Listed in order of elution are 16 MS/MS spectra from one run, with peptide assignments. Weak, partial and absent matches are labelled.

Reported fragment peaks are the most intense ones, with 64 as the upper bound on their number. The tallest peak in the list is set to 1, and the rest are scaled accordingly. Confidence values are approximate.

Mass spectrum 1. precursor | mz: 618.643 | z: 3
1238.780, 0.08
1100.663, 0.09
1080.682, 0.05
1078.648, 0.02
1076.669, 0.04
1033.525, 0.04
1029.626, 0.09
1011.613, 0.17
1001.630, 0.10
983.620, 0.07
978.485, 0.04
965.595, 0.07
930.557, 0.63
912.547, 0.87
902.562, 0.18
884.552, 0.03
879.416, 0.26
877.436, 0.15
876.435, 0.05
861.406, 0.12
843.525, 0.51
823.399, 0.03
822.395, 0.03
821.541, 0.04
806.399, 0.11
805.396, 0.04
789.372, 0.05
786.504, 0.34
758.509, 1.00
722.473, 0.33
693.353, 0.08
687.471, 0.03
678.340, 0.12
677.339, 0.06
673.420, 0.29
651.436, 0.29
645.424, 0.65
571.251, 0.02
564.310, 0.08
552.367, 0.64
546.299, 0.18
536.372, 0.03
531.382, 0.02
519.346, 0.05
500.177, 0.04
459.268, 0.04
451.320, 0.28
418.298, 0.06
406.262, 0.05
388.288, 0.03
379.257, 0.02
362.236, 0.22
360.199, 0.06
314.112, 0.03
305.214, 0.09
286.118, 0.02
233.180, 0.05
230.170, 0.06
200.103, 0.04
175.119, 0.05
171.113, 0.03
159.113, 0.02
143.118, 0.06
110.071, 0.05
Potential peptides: {"[TMTpro]-GW[Oxidation]EEGVAQMSVGQR": "40%", "something else": "60%"}
Ions assigned: b5+ (879.416) | b1+ (362.236) | y5+ (546.299) | b5-H2O+ (861.406) | intact tag (305.214) | b3+ (693.353) | b2+ (564.310) | y6+ (677.339) | y3+ (360.199) | y1+ (175.119) | y8+ (876.435) | b6+ (978.485) | y7+ (805.396) | y4+ (459.268) | b4+ (822.395)

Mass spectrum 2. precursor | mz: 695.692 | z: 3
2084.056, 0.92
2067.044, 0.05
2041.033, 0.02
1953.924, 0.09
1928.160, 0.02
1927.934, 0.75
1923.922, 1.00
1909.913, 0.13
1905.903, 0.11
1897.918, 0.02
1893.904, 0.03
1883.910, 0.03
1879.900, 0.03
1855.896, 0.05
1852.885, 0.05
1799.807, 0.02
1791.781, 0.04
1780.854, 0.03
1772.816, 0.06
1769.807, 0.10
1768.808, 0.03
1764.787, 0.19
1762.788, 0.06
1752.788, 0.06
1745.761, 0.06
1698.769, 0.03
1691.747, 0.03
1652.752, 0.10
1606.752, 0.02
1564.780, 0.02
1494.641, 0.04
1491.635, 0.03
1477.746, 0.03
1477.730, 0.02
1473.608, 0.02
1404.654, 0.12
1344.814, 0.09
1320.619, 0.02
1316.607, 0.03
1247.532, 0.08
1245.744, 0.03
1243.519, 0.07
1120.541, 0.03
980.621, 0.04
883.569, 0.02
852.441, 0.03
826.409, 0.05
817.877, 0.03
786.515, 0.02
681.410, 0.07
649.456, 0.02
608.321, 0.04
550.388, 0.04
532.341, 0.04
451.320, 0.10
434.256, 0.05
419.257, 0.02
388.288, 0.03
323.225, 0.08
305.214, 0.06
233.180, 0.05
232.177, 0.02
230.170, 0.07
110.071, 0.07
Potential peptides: {"[TMTpro]-ESSPFINSTDTEK[TMTpro] with a sodium ion in place of a proton (+21.982 Da); the site is not settled": "40%", "something else": "60%"}
Ions assigned: b10+ (1404.654) | y1+ (451.320) | y3+ (681.410) | intact tag (305.214) | b1+ (434.256) | y12++ (826.409) | b3+ (608.321) | y7+ (1120.541) | y10+ (1477.746) | b5+ (852.441) | y11+ (1564.780)

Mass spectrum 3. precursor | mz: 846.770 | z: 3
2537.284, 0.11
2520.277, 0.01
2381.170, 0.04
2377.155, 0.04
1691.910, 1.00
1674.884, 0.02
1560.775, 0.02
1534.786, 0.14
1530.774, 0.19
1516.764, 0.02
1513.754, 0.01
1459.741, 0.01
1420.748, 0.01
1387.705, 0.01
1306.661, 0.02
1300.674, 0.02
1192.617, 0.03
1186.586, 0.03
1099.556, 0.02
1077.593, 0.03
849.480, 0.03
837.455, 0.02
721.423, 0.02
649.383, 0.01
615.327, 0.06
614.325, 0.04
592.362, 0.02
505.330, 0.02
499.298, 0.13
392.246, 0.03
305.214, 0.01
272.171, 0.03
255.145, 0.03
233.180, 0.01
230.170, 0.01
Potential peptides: {"[TMTpro]-C[Carbamidomethyl]VVTAEDGTQSEATVNVK[TMTpro] + a sodium ion in place of a proton (+21.982 Da) (site open)": "40%", "something else": "60%"}
Ions assigned: intact tag (305.214) | y11+ (1459.741)

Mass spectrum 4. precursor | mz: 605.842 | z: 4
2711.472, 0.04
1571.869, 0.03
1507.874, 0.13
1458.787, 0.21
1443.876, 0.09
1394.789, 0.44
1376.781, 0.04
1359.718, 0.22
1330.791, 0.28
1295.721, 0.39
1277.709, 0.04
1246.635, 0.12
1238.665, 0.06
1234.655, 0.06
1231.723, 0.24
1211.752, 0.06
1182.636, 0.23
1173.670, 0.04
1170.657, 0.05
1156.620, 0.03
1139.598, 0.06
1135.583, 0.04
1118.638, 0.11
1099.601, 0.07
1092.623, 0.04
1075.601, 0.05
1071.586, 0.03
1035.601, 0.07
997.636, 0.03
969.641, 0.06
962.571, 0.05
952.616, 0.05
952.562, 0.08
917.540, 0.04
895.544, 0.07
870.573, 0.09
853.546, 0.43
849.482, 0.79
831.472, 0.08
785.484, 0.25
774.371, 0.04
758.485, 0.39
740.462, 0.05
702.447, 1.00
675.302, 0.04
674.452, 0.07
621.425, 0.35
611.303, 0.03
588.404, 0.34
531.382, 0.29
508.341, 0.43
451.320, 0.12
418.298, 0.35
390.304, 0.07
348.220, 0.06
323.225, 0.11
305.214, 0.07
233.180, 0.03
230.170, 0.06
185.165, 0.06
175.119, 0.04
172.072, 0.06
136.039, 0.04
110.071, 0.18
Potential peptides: {"[TMTpro]-LLGNM[Oxidation]IVIMM[Dioxidation]GHHLGK[TMTpro]": "50%", "[TMTpro]-LLGNM[Oxidation]IVIM[Dioxidation]MGHHLGK[TMTpro]": "35%"}
Ions assigned (best match): b4+ (702.447) | b5+ (849.482) | y2+ (508.341) | y4+ (758.485) | b1+ (418.298) | y3+ (621.425) | b3+ (588.404) | b2+ (531.382) | b5-CH4SO+ (785.484) | y9+ (1359.718) | y10+ (1458.787) | imm H (110.071) | y8+ (1246.635) | y1+ (451.320) | y6+ (952.562) | b5-H2O+ (831.472) | intact tag (305.214) | a1+ (390.304) | y5+ (895.544) | a4+ (674.452) | int GN (172.072) | b6+ (962.571) | y11+ (1571.869) | b7-CH4SO+ (997.636)

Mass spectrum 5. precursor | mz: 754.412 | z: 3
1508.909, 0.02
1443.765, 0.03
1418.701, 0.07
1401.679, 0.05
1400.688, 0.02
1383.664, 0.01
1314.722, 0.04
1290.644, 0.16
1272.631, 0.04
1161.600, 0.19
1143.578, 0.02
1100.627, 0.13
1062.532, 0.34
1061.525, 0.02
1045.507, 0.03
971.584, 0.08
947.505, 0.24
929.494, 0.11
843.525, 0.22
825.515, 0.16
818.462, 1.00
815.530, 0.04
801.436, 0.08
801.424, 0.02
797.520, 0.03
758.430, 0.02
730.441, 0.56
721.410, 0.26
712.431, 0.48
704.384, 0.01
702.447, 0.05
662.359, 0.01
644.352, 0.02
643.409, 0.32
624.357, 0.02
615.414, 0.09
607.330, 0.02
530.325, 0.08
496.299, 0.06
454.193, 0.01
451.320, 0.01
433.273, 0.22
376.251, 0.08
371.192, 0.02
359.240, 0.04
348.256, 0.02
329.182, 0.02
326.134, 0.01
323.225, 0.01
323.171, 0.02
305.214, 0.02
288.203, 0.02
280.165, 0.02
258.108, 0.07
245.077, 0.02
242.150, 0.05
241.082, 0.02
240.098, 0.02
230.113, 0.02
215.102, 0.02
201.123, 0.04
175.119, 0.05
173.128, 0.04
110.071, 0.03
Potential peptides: {"[TMTpro]-AGPLSLQEVDEPPQHALR": "99%"}
Calculated monoisotopic mass: 2260.2136 Da
From protein: Phosphatidylethanolamine-binding protein 1 (Pebp1, P31044)
Ions assigned: y7+ (818.462) | b5+ (730.441) | b5-H2O+ (712.431) | y9+ (1062.532) | b4+ (643.409) | y6+ (721.410) | y8+ (947.505) | b2+ (433.273) | b6+ (843.525) | y10+ (1161.600) | y11+ (1290.644) | b6-H2O+ (825.515) | b8+ (1100.627) | y8-H2O+ (929.494) | a4+ (615.414) | b1+ (376.251) | b7+ (971.584) | b3+ (530.325) | y7-NH3+ (801.436) | int QE (258.108) | y12+ (1418.701) | y4+ (496.299) | a5+ (702.447) | y12-NH3+ (1401.679) | y1+ (175.119) | int LQ (242.150) | int LS (201.123) | int LS-CO (173.128) | y11-H2O+ (1272.631) | y3+ (359.240) | a6+ (815.530) | b10+ (1314.722) | b11+ (1443.765) | imm H (110.071) | y9-NH3+ (1045.507) | y5+ (624.357) | y12-H2O+ (1400.688) | int PPQHAL (644.352) | int SLQ (329.182) | int DE (245.077) | int LQE (371.192) | y2+ (288.203) | intact tag (305.214) | int PPQ (323.171) | int VD (215.102) | a1+ (348.256) | int QE-H2O (240.098) | y5-NH3+ (607.330) | int QE-CO (230.113) | y6-NH3+ (704.384)

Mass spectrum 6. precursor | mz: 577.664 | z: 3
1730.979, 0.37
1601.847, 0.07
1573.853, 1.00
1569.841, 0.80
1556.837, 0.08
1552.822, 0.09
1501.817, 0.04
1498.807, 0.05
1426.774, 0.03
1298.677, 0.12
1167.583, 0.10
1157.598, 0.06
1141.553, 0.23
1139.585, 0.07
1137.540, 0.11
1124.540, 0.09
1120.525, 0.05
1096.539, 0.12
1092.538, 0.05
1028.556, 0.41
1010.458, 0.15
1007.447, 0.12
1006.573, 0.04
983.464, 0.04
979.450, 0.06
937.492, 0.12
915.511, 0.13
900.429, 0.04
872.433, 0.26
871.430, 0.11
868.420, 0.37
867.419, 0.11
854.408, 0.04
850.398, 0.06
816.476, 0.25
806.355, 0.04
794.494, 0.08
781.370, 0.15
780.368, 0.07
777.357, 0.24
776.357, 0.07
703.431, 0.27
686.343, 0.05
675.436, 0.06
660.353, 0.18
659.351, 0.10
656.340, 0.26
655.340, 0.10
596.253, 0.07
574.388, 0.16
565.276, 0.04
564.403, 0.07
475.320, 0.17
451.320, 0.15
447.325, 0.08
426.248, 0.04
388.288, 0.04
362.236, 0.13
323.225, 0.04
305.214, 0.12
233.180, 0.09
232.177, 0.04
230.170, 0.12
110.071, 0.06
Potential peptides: {"[TMTpro]-GIVEPDTEIK[TMTpro] with a sodium ion in place of a proton (+21.982 Da) (unlocalised)": "90%"}
Ions assigned: y6+ (1028.556) | precursor+ (1730.979) | b4+ (703.431) | y4+ (816.476) | b2+ (475.320) | b3+ (574.388) | y1+ (451.320) | b1+ (362.236) | b6+ (915.511) | intact tag (305.214) | b8+ (1167.583) | a2+ (447.325) | y2+ (564.403) | y7-H2O+ (1139.585) | y7+ (1157.598) | a4+ (675.436)

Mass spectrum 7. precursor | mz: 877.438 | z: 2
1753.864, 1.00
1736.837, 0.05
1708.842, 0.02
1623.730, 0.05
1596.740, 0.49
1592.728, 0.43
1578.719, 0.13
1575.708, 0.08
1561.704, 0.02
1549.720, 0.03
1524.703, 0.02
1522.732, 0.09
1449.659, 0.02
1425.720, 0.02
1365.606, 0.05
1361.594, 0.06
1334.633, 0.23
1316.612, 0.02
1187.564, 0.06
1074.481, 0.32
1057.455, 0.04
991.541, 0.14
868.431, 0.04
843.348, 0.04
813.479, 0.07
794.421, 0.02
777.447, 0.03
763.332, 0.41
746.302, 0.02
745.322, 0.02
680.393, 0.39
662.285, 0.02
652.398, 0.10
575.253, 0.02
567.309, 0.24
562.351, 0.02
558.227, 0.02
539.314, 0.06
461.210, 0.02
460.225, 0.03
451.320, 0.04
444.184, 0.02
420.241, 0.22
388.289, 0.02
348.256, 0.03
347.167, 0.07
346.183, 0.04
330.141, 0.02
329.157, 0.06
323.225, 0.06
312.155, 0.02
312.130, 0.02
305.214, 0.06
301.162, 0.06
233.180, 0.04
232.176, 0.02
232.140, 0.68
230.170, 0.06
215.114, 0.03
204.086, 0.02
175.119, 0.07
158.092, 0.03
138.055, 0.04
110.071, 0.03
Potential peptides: {"[TMTpro]-DFLPVDTSNNN[Deamidated]GR": "99%"}
Calculated monoisotopic mass: 1752.8603 Da
From protein: protein-tyrosine-phosphatase (Ptprd, A0ABK0LD14)
Ions assigned: precursor+ (1753.864) | y2+ (232.140) | y7+ (763.332) | b3+ (680.393) | y10+ (1074.481) | b2+ (567.309) | y12+ (1334.633) | b1+ (420.241) | b6+ (991.541) | a3+ (652.398) | b11+ (1522.732) | y3+ (347.167) | y1+ (175.119) | intact tag (305.214) | y11+ (1187.564) | y3-H2O+ (329.157) | a2+ (539.314) | precursor-H2O++ (868.431) | y10-NH3+ (1057.455) | y2-NH3+ (215.114) | b4+ (777.447) | y1-NH3+ (158.092) | y4-NH3+ (444.184) | y4+ (461.210) | y12-H2O+ (1316.612) | y6+ (662.285) | y7-NH3+ (746.302) | y5-NH3+ (558.227) | int PVD (312.155) | y5+ (575.253) | y7-H2O+ (745.322) | y3-NH3+ (330.141)

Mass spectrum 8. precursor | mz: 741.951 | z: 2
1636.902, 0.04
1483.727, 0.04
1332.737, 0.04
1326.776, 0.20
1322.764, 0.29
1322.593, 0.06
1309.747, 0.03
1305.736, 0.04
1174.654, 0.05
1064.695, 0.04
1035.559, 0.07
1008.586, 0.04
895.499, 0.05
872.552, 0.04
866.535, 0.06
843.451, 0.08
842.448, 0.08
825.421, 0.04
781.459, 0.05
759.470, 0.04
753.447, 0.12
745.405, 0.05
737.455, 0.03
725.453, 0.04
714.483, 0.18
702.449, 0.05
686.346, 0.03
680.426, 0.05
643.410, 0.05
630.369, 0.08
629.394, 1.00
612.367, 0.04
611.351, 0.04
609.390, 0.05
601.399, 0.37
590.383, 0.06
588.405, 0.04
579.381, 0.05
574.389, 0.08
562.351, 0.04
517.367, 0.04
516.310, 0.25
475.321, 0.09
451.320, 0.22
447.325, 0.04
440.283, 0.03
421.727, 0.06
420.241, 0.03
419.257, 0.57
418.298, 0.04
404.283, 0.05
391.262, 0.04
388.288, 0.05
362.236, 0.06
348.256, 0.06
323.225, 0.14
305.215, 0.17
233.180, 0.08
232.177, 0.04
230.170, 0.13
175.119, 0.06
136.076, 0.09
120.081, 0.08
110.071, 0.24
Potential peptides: {"[TMTpro]-GILNGLC[Carbamidomethyl]K[TMTpro]": "90%"}
Calculated monoisotopic mass: 1481.8885 Da
From protein: Synaptic vesicle glycoprotein 2B (Sv2b, Q63564)
Ions assigned: y1+ (451.320) | intact tag (305.215) | b2+ (475.321) | b1+ (362.236) | y4+ (781.459) | b4+ (702.449) | y5+ (895.499) | b3+ (588.405) | b6+ (872.552) | y2+ (611.351) | b5+ (759.470) | y6+ (1008.586) | a2+ (447.325)

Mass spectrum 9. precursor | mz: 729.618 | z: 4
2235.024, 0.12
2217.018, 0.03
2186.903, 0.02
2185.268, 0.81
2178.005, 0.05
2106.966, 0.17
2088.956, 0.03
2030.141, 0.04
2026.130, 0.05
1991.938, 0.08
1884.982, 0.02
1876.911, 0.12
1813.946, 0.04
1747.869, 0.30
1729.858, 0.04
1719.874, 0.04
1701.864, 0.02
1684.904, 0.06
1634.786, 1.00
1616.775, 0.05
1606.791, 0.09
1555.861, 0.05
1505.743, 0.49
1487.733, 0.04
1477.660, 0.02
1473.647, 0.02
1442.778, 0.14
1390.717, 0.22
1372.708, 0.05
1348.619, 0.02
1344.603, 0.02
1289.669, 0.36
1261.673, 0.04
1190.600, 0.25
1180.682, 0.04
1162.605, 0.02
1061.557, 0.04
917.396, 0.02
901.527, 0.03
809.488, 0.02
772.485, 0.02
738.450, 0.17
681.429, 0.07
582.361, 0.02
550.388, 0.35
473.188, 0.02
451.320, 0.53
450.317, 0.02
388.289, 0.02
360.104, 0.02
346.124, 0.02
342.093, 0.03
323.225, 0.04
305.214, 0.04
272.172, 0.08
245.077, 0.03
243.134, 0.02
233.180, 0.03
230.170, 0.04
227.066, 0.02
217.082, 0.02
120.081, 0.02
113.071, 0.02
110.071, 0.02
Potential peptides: {"[TMTpro]-K[TMTpro]PSSGDFDLEEALTGGADEDPR via the M+1 peak": "55%", "something else": "45%"}
Ions assigned: b8+ (1442.778) | y2+ (272.172) | b10+ (1684.904) | b9+ (1555.861) | intact tag (305.214) | b6+ (1180.682) | b11+ (1813.946) | b12+ (1884.982) | imm F (120.081) | y9+ (917.396)

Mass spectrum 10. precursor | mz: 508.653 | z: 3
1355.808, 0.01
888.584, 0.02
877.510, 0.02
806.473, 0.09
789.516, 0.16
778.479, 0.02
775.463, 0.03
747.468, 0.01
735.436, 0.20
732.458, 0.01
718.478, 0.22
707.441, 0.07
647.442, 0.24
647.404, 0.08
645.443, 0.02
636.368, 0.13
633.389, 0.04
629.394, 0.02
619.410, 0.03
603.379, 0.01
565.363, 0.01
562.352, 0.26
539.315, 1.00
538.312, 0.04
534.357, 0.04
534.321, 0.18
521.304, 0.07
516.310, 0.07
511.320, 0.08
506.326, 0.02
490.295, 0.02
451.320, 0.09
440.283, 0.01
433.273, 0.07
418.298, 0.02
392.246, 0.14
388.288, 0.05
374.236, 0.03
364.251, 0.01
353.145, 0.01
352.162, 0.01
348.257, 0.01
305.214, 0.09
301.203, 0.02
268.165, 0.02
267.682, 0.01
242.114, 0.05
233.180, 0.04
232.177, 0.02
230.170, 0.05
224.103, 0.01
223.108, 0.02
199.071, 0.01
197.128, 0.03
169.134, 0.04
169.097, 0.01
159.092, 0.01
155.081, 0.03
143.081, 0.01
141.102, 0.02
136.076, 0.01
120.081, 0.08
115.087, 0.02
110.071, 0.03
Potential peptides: {"[TMTpro]-SFPVAALT[Dehydrated]K[TMTpro]": "90%"}
Calculated monoisotopic mass: 1522.9368 Da
Ions assigned: b2+ (539.315) | y3+ (647.442) | y4+ (718.478) | b4+ (735.436) | y5+ (789.516) | b1+ (392.246) | b3+ (636.368) | b5+ (806.473) | intact tag (305.214) | y1+ (451.320) | a2+ (511.320) | imm F (120.081) | b2-H2O+ (521.304) | a4+ (707.441) | y2+ (534.357) | int PV-CO (169.134) | int PV (197.128) | y6+ (888.584) | b6+ (877.510) | int PVA (268.165) | int AA-CO (115.087) | a5+ (778.479) | int AA (143.081) | y2++ (267.682) | a1+ (364.251)

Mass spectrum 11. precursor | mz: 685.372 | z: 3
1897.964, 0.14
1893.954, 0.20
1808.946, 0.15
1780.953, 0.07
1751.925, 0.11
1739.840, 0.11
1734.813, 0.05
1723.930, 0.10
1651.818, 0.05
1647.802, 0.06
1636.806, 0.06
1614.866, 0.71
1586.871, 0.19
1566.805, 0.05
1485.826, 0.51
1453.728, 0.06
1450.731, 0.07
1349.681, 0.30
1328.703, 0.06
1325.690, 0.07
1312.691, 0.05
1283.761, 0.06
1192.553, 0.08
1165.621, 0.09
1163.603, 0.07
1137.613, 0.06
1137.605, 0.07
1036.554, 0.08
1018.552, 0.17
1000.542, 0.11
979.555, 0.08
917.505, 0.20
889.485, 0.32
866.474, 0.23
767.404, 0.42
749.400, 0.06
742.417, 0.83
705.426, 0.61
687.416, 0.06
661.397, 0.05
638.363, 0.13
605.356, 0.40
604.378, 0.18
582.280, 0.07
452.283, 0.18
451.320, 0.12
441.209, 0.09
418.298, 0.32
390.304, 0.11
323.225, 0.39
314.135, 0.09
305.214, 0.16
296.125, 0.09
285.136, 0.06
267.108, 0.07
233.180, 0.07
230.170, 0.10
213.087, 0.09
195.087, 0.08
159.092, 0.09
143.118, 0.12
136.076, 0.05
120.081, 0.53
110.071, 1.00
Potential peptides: {"[TMTpro]-IWTPDTFFHN[Ammonia-loss]GK[TMTpro]": "75%", "something else": "25%"}
Ions assigned: imm H (110.071) | y4+ (742.417) | b3+ (705.426) | imm F (120.081) | y3+ (605.356) | b1+ (418.298) | y5+ (889.485) | y9+ (1349.681) | b5+ (917.505) | b2+ (604.378) | b6+ (1018.552) | intact tag (305.214) | y1+ (451.320) | a1+ (390.304) | b6-H2O+ (1000.542) | int TPD-H2O (296.125) | int TPD (314.135) | int PD (213.087) | b7+ (1165.621) | imm W (159.092) | y6+ (1036.554) | y10+ (1450.731) | y7+ (1137.605) | int FH (285.136) | y11+ (1636.806) | b3-H2O+ (687.416) | b8+ (1312.691)

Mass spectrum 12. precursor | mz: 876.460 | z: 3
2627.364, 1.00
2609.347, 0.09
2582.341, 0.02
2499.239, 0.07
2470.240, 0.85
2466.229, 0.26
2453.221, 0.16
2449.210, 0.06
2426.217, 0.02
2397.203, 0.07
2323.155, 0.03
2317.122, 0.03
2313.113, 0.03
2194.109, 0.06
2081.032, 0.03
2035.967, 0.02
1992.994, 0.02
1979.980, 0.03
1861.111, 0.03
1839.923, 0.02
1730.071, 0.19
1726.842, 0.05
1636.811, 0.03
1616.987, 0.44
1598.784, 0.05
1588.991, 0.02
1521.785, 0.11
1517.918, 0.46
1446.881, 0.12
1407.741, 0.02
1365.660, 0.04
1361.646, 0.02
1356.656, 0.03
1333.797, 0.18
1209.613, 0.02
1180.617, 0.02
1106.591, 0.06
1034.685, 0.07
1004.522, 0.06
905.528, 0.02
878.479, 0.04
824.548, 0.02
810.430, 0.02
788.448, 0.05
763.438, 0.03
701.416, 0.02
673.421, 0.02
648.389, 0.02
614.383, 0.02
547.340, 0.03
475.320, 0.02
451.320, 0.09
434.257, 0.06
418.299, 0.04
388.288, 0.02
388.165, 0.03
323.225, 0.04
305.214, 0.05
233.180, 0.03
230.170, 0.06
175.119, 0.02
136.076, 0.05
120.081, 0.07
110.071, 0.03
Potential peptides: {"[TMTpro]-ELTTEIDNNIEQISSYK[TMTpro] with a sodium ion in place of a proton (+21.982 Da); the site is not settled": "40%", "something else": "60%"}
Ions assigned: precursor+ (2627.364) | y10+ (1521.785) | y1+ (451.320) | b1+ (434.257) | y16+ (2194.109) | b7+ (1106.591) | b12+ (1726.842) | intact tag (305.214) | imm Y (136.076) | y4+ (788.448) | b11+ (1598.784) | b5+ (878.479) | b2+ (547.340) | y15+ (2081.032) | y11+ (1636.811) | y14+ (1979.980) | b3+ (648.389) | y7+ (1180.617) | y3+ (701.416) | b13+ (1839.923) | y2+ (614.383) | y9+ (1407.741)

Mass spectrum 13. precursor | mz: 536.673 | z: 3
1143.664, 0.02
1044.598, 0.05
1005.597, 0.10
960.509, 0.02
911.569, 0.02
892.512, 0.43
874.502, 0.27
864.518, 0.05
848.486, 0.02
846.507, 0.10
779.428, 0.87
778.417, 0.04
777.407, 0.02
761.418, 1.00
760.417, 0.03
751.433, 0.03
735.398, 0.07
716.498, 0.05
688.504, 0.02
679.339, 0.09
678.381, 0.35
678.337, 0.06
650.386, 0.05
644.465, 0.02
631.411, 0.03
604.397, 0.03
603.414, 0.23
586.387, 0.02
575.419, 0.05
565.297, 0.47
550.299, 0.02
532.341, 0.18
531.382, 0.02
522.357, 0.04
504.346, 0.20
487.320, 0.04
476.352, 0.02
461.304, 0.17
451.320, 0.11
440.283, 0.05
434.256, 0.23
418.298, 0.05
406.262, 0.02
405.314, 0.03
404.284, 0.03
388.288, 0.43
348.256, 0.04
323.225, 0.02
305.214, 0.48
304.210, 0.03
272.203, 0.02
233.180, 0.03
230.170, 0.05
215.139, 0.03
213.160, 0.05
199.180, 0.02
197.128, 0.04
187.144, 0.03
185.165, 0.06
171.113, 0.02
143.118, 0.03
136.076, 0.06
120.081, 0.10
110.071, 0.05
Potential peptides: no confident match

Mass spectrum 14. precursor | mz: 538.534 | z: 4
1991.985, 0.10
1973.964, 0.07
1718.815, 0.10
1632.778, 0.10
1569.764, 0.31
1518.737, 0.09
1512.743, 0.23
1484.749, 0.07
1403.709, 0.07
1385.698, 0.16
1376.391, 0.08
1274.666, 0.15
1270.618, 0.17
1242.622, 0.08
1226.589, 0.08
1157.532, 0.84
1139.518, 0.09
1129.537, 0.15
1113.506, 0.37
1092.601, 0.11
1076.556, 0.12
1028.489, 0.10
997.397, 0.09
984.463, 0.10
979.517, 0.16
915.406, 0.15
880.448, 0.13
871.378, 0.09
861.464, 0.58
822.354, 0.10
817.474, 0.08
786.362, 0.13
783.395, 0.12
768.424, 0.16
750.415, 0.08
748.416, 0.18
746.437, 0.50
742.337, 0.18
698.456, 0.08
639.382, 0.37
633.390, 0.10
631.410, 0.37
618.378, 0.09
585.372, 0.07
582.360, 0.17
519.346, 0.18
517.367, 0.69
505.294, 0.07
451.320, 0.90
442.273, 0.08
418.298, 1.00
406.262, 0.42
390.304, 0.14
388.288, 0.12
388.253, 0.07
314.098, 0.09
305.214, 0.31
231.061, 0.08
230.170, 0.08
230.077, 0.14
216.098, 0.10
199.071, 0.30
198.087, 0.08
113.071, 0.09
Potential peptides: {"[TMTpro]-TLNDELEIIEGMK[TMTpro] + a calcium ion in place of two protons (+37.947 Da) (site open)": "90%"}
From protein: 60 kDa heat shock protein, mitochondrial (Hspd1, P63039)
Ions assigned: y1+ (451.320) | b7+ (1157.532) | b1+ (406.262) | y3+ (639.382) | b11+ (1569.764) | intact tag (305.214) | b10+ (1512.743) | b4+ (748.416) | b2+ (519.346) | b8+ (1270.618) | y2+ (582.360) | y9-H2O+ (1385.698) | y4+ (768.424) | y8+ (1274.666) | a7+ (1129.537) | b3+ (633.390) | y11+ (1632.778) | y10+ (1518.737) | b7-H2O+ (1139.518) | a8+ (1242.622) | y4-H2O+ (750.415) | y9+ (1403.709) | a10+ (1484.749)

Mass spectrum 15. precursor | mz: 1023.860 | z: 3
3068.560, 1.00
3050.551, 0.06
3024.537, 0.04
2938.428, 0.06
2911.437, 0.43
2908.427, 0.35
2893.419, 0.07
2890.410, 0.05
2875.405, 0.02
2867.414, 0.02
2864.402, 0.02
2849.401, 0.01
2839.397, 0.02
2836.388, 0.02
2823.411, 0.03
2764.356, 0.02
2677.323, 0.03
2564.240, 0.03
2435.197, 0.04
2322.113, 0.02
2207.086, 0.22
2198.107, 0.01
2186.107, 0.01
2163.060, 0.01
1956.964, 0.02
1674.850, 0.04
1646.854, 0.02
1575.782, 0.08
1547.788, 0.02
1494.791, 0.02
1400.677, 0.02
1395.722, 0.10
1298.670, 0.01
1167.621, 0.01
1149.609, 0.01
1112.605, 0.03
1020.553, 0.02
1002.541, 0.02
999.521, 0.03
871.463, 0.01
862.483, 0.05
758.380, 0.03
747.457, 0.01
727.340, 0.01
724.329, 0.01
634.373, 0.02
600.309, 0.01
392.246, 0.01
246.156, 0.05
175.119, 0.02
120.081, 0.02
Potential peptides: {"[TMTpro]-SIELDGTFVGTEVPGELGALGTGPAEAR, carrying a sodium ion in place of a proton (+21.982 Da) at an undetermined site": "90%"}
From protein: Sodium/calcium exchanger 2 (Slc8a2, P48768)
Ions assigned: y15+ (1395.722) | b12+ (1575.782) | b5+ (862.483) | y2+ (246.156) | b13+ (1674.850) | y12+ (1112.605) | y11+ (999.521) | y8+ (758.380) | b7+ (1020.553) | y1+ (175.119) | a13+ (1646.854) | b3+ (634.373) | a12+ (1547.788) | y16+ (1494.791) | imm F (120.081) | b7-H2O+ (1002.541) | b1+ (392.246) | b8-H2O+ (1149.609) | y9+ (871.463) | b8+ (1167.621) | b4+ (747.457) | y6+ (600.309) | y14+ (1298.670)

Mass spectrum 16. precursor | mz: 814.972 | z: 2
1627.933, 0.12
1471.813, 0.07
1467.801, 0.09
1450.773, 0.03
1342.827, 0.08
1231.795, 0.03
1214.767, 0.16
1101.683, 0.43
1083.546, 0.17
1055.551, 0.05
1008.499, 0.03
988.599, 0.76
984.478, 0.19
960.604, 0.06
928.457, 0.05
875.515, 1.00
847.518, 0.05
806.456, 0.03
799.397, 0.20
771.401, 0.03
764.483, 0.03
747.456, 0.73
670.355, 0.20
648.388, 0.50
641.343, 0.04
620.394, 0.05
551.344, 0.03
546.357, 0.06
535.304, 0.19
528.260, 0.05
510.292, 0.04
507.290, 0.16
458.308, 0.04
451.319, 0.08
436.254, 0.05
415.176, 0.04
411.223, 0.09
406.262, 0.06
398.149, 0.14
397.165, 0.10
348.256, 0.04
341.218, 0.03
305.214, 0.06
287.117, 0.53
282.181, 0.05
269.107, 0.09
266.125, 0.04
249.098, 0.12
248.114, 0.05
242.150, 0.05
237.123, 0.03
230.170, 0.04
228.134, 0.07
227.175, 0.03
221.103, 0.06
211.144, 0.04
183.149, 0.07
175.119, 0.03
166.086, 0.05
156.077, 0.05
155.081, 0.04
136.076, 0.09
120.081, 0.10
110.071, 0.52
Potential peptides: {"[TMTpro]-TEIVQLLLQHM": "99%"}
Calculated monoisotopic mass: 1627.9292 Da
Ions assigned: b5+ (875.515) | b6+ (988.599) | b4+ (747.456) | y2+ (287.117) | imm H (110.071) | b3+ (648.388) | b7+ (1101.683) | b2+ (535.304) | b8+ (1214.767) | y3-NH3+ (398.149) | y3-H2O+ (397.165) | y2-H2O+ (269.107) | b9+ (1342.827) | int VQ (228.134) | intact tag (305.214) | b1+ (406.262) | a6+ (960.604) | y4+ (528.260) | a5+ (847.518) | a3+ (620.394) | int QL (242.150) | y5+ (641.343) | y3+ (415.176) | int QH (266.125) | precursor-NH3++ (806.456) | int IVQ (341.218) | int LL (227.175)

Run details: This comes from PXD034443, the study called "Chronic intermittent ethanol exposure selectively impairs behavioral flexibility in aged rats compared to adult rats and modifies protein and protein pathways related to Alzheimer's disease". Sample: Rattus norvegicus. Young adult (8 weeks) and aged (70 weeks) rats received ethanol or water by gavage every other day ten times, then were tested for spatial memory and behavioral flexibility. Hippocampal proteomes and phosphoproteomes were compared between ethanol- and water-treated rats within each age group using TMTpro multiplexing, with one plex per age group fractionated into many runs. The sample: material: hippocampus; time: aged (70 weeks old at start); tmt mix: ethanol gavage and water gavage rats; fraction: 19. Protein digestion was performed with trypsin. For these measurements the instrument was Q Exactive HF.